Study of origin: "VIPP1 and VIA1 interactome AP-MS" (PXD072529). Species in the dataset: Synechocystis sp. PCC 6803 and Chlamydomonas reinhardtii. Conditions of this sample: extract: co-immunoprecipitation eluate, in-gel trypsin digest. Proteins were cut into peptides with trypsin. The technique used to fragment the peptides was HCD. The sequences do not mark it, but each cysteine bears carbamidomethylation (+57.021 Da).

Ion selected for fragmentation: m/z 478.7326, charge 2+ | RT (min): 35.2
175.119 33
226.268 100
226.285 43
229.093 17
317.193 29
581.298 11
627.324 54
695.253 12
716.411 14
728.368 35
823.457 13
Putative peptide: NNTFYAAR (99%)
PTMs: none
Molecular formula: C42H61N13O13
Source protein: Asparagine synthetase [glutamine-hydrolyzing] (CHLRE_01g004300v5, A8JG07)
Measured neutral mass: 955.451 Da
Stretches of unproven order: F4-Y5
Peak assignments:
175.119 33 y1
226.268 100 unknown
226.285 43 unknown
229.093 17 b2
317.193 29 y3
581.298 11 unknown
627.324 54 y5
695.253 12 unknown
716.411 14 unknown
728.368 35 y6
823.457 13 unknown